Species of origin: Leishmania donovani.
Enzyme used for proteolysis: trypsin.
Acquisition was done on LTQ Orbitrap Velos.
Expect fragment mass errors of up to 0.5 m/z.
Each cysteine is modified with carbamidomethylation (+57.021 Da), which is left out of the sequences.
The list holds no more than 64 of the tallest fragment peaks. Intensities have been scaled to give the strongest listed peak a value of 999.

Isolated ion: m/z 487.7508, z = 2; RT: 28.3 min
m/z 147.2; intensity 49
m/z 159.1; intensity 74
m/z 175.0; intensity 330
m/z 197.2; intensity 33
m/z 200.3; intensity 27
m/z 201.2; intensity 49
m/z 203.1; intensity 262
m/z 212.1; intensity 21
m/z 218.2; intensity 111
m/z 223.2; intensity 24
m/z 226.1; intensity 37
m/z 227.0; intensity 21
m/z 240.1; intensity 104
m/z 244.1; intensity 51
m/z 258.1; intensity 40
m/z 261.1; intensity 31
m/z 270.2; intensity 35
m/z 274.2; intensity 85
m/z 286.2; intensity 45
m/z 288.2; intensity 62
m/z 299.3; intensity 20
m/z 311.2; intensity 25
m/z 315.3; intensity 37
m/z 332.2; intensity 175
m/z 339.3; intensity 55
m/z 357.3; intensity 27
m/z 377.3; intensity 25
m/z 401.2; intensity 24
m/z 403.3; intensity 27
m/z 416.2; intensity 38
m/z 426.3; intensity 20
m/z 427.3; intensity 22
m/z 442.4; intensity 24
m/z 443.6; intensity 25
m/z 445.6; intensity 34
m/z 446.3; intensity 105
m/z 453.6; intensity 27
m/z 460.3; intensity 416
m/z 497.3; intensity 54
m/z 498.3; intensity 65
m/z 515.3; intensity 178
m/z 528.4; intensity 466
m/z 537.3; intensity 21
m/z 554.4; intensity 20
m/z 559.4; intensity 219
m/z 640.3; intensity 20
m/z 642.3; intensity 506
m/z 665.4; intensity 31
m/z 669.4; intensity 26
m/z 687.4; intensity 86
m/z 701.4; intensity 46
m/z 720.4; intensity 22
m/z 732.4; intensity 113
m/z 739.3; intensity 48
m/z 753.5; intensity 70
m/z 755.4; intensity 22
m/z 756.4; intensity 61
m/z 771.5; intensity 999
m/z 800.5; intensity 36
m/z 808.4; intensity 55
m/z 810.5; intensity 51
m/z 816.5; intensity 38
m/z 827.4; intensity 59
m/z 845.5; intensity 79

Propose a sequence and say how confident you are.
SAEQVGEVR, probability 99%

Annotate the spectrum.
y1: 175.0
y2: 274.2
y3: 403.3
y4: 460.3
y5: 559.4
y6: 687.4
y7: 816.5
b2: 159.1
b3: 288.2
b4: 416.2
b5: 515.3
b7: 701.4
b8: 800.5
y4-H2O: 442.4
y6-H2O: 669.4
b3-H2O: 270.2
b5-H2O: 497.3
b5-NH3: 498.3
b6-H2O: 554.4

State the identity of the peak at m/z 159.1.
The ion observed at m/z 159.1 is b2. It represents the first 2 residues (SA), charge 1+.

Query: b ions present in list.
b2, b3, b4, b5, b7 and b8.

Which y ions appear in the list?
y1, y2, y3, y4, y5, y6 and y7.

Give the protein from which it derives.
Pyruvate kinase (CGC21_5625, E9BT59), residues 224 to 232 (shared; other genes: 6).